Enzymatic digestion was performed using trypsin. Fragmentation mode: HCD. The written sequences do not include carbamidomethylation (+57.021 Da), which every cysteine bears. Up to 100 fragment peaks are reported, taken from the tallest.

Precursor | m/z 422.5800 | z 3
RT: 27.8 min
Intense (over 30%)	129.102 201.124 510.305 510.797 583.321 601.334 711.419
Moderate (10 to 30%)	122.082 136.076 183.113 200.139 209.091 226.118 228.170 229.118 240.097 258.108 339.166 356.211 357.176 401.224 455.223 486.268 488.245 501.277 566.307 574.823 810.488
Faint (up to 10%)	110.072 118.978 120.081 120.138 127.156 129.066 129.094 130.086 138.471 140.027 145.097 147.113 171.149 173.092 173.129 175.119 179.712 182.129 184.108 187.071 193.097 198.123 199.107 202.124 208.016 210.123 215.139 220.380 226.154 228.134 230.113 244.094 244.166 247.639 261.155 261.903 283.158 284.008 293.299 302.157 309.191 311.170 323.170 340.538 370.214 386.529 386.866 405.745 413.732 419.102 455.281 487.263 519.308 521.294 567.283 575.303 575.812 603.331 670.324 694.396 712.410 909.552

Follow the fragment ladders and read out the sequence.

The neutral mass is 1264.718 Da for the 3+ precursor at m/z 422.5800.

y series read C-terminus first; origin at water plus a proton (19.018):
y1 147.113: +128.095 = K
y2 261.155: +114.042 = N
y4 486.268: +225.113 = possibly P + Q
y5 583.321: +97.053 = P
y6 711.419: +128.098 = K
y7 810.488: +99.069 = V
y8 909.552: +99.064 = V
Subtract the last y ion from the whole peptide (MH+): 356.17 = unidentified residues

b ladder as read from the N-terminus, with a proton (1.007) as the base:
b2 229.118: +228.111 = possibly D + L/I, or E + V, or M + P
b3 357.176: +128.058 = Q

Combined: {228.111}QVVKP{225.113}NK. These steps give only the mass of each gap.

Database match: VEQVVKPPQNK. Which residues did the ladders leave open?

The gap of 228.111 is VE, calculated 228.111.
The gap of 225.113 is PQ, calculated 225.111.
Peptide mass: 1264.714 Da (calculated).

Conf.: 99%
Ion assignments:
- 583.321: y5
- 129.102: y1-18
- 201.124: a2
- 510.797: y9-17^2
- 711.419: y6
- 229.118: b2
- 810.488: y7
- 226.118: int PQ
- 356.211: y6^2
- 357.176: b3
- 486.268: y4
- 339.166: b3-18
- 574.823: y10-18^2
- 258.108: int EQ
- 200.139: int QV-28
- 240.097: int EQ-18
- 228.170: int VK
- 909.552: y8
- 455.281: y8^2
- 147.113: y1
- 519.308: y9^2
- 261.155: y2
- 230.113: int EQ-28
- 323.170: int PPQ
- 228.134: int QV
- 226.154: int KP
- 405.745: y7^2
- 198.123: int PQ-28
- 130.086: y1-17